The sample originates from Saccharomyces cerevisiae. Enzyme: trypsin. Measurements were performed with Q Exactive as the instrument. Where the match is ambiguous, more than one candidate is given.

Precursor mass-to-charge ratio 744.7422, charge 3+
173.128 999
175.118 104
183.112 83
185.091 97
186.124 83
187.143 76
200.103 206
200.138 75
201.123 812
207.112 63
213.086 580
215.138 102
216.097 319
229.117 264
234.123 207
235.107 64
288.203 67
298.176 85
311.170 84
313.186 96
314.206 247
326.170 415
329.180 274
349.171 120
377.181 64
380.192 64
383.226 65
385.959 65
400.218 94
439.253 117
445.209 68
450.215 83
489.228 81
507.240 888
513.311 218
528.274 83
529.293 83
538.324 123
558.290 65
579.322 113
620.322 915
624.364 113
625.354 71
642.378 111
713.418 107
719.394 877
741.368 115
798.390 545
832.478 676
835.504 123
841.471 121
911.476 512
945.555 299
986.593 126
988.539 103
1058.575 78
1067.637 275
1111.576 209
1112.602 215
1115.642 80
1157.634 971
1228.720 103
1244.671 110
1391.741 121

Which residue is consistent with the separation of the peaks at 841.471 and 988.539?
With a residue mass of 147.068, phenylalanine (F) matches the gap of 147.068.

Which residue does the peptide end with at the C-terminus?
It is lysine (K).

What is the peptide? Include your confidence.
SIISQLAQFSPDIIVIGTSDK
Reliability: 0.99

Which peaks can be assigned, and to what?
173.13 -> a2, 183.11 -> b2-H2O, 185.09 -> internal SP, 200.10 -> internal AQ, 201.12 -> b2, 207.11 -> internal FS-CO, 213.09 -> internal PD, 216.10 -> internal SQ, 229.12 -> internal DI, 235.11 -> internal FS, 311.17 -> internal ISQ-H2O, 313.19 -> internal QLA, 314.21 -> b3, 326.17 -> internal PDI, 329.18 -> internal ISQ, 349.17 -> y3, 383.23 -> b4-H2O, 400.22 -> internal SQLA, 439.25 -> internal PDII, 450.22 -> y4, 489.23 -> y5-H2O, 507.24 -> y5, 529.29 -> b5, 538.32 -> internal PDIIV, 579.32 -> y11++, 620.32 -> y6, 624.36 -> b6-H2O, 625.35 -> b6-NH3, 642.38 -> b6, 713.42 -> b7, 719.39 -> y7, 832.48 -> y8, 841.47 -> b8, 945.56 -> y9, 988.54 -> b9, 1157.63 -> y11, 1244.67 -> y12, 1391.74 -> y13

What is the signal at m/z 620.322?
The m/z 620.322 peak is y6, meaning the last 6 residues (IGTSDK), charge 1+.

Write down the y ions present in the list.
y3, y4, y5, y6, y7, y8, y9, y11, y12 and y13.

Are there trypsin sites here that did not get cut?
Zero.

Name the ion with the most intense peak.
For m/z 173.128, the assignment is a2: the first 2 residues (SI), charge 1+, minus CO.